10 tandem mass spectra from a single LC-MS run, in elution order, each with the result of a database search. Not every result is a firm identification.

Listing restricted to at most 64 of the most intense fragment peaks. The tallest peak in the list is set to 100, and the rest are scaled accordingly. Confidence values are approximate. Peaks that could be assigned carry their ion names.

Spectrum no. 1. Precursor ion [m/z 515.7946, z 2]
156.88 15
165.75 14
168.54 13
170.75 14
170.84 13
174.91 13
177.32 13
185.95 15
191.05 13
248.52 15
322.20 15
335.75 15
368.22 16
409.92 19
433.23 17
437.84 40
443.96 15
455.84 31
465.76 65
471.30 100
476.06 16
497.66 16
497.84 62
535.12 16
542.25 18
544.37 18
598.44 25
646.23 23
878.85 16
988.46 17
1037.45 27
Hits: none found

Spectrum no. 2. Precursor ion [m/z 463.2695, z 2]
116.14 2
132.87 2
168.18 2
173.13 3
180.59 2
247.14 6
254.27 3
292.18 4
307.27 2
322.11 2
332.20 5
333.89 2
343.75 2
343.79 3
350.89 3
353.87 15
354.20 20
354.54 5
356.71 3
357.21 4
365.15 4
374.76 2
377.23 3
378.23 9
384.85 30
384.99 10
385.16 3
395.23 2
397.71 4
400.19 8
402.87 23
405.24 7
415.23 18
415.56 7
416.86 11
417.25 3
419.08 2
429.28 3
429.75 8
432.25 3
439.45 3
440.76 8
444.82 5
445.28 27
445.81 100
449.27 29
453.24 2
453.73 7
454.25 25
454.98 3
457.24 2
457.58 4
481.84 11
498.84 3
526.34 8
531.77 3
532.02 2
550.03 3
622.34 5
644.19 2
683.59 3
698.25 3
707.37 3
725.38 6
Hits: unknown

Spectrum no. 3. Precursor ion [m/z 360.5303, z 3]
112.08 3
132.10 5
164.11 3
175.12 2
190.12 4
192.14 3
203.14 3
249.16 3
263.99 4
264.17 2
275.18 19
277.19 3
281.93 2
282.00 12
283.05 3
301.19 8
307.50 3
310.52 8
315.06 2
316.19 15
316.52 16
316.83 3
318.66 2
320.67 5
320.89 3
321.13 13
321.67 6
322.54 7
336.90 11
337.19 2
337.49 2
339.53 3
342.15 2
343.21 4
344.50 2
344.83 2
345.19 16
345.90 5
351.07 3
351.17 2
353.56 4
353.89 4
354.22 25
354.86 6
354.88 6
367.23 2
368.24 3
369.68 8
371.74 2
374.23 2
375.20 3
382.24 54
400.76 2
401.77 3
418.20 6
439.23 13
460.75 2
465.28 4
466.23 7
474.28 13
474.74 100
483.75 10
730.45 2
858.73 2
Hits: no confident match

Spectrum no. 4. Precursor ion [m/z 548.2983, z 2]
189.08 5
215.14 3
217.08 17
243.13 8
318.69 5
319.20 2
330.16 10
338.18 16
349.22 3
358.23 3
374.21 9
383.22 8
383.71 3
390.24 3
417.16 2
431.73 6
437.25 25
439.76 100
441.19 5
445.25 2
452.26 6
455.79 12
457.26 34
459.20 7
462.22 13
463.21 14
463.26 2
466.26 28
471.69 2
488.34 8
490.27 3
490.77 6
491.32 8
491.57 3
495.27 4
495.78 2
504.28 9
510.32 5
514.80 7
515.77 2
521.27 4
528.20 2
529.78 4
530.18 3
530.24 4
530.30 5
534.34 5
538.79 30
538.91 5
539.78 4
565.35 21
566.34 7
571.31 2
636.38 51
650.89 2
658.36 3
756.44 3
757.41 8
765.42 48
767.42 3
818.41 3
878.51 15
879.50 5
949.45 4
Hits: unassigned
Seems to contain ions of: SEIEAKVRY (2+, m/z 547.79): b3+ 330.16, y2+ 338.18, y3+ 437.25, b5+ 530.24, y4+ 565.35, y5+ 636.38, b7+ 757.41, y6+ 765.42, y7+ 878.51

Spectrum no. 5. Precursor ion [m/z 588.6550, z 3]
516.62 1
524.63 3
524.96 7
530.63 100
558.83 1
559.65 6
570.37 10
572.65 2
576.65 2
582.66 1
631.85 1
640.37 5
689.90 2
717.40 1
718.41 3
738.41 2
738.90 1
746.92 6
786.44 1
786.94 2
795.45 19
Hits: unknown

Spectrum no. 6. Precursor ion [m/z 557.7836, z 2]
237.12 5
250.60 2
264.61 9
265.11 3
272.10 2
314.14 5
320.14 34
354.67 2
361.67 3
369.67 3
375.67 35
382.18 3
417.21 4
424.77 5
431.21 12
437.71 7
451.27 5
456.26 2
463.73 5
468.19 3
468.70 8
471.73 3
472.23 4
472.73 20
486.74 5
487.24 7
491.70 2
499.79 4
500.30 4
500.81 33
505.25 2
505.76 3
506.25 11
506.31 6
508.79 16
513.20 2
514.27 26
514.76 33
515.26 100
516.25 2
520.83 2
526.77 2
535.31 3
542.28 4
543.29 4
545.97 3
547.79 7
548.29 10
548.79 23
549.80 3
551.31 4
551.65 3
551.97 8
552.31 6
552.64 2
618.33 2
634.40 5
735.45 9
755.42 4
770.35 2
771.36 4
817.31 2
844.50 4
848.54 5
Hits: none found

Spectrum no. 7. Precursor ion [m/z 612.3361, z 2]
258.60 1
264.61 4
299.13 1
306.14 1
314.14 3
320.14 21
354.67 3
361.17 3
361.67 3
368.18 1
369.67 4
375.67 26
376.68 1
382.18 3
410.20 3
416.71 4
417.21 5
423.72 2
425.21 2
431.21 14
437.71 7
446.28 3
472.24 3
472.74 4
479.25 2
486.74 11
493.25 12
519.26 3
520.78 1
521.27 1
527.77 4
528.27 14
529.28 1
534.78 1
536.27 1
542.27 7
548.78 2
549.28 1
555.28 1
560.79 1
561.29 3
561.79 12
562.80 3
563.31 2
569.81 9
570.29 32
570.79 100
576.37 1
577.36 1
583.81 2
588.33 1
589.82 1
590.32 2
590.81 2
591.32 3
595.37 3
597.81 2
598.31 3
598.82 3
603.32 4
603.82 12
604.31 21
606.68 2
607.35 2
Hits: no reliable match

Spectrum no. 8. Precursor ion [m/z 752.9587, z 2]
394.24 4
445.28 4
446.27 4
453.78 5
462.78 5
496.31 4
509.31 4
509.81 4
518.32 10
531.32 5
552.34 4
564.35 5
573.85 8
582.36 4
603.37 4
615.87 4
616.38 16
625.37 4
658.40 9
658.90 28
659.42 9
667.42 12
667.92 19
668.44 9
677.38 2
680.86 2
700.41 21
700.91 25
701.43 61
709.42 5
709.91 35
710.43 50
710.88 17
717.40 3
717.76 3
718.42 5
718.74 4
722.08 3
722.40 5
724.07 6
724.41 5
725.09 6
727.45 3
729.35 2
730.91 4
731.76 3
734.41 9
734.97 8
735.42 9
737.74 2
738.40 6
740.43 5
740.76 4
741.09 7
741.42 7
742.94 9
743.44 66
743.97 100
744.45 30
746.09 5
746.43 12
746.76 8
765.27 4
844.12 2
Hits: not identified

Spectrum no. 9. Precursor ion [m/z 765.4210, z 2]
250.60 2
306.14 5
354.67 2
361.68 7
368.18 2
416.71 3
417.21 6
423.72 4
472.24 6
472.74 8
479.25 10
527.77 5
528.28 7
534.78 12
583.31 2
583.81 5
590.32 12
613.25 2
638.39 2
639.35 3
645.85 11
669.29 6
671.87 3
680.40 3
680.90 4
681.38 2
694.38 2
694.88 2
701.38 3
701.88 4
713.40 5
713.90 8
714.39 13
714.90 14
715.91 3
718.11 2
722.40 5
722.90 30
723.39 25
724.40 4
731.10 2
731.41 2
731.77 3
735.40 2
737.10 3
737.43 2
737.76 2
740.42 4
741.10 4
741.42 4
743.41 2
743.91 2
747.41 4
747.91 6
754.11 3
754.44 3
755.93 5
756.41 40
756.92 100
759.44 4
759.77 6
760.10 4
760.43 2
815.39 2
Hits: unassigned

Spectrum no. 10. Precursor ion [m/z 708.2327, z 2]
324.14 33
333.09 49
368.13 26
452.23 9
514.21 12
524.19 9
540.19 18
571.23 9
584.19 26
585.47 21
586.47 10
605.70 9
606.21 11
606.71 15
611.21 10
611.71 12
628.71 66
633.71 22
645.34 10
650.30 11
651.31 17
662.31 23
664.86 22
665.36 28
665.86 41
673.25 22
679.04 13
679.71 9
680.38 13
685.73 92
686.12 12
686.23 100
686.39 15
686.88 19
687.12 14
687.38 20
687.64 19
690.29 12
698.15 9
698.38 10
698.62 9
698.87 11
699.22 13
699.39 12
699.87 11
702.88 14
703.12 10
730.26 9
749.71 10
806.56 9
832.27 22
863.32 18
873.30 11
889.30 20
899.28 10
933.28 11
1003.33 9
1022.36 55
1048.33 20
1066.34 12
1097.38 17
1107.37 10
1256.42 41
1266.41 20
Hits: no confident match

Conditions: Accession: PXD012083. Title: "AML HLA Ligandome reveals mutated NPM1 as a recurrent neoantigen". Sample from Homo sapiens. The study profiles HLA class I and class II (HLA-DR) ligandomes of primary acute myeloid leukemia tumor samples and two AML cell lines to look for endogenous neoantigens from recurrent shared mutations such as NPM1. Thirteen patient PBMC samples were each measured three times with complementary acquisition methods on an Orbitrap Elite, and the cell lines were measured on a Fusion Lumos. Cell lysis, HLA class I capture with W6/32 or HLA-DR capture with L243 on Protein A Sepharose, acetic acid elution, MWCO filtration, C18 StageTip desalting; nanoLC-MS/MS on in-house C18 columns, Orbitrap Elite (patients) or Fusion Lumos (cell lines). Experimental condition: material: peripheral blood mononuclear cells; clinical group: acute myeloid leukemia; extract: HLA-bound peptides (immunoprecipitation). Measurement was carried out with no protease digestion. Precursors were fragmented using CID.